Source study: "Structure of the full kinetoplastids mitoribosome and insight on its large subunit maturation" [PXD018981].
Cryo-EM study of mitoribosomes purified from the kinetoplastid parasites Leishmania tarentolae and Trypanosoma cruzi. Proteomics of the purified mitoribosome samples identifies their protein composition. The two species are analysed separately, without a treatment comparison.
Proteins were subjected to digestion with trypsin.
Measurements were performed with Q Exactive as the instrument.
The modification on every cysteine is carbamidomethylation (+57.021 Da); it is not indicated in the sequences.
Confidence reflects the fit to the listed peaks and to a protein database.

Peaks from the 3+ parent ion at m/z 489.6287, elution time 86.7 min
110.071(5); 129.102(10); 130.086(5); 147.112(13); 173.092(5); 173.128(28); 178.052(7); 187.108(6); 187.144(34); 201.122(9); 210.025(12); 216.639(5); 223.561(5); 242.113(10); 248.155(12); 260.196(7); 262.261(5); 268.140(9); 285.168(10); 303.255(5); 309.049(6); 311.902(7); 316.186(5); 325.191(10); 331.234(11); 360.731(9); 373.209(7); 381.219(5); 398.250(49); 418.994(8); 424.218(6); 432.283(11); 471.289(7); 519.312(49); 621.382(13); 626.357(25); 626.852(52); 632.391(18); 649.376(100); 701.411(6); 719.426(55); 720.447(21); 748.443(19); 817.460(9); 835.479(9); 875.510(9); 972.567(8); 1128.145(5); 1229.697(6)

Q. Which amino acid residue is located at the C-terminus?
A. K, that is, lysine.

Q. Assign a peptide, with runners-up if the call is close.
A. QRLPPGVSLSTALK
Match confidence: very strong, 98%
Lower-ranked matches: none found

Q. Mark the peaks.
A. 129.102 y1-H2O+, 130.086 y1-NH3+, 147.112 y1+, 173.092 internal-TA, 173.128 internal-SL-CO, 187.108 internal-VS, 201.122 internal-SL, 248.155 b4++, 260.196 y2+, 268.140 b2-NH3+, 285.168 b2+, 316.186 b6-H2O++, 325.191 b6++, 331.234 y3+, 373.209 internal-LSTA, 381.219 b3-NH3+, 398.250 b3+, 432.283 y4+, 519.312 y5+, 621.382 a6+, 632.391 y6+, 649.376 b6+, 701.411 y7-H2O+, 719.426 y7+, 720.447 a7+, 748.443 b7+, 817.460 b8-H2O+, 835.479 b8+, 875.510 y9+, 972.567 y10+

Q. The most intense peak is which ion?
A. What appears at m/z 649.376 is b6+, namely the first 6 residues (QRLPPG), charge 1+.

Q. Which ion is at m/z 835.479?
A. mz=835.479; ion=b8+; description=the first 8 residues (QRLPPGVS), charge 1+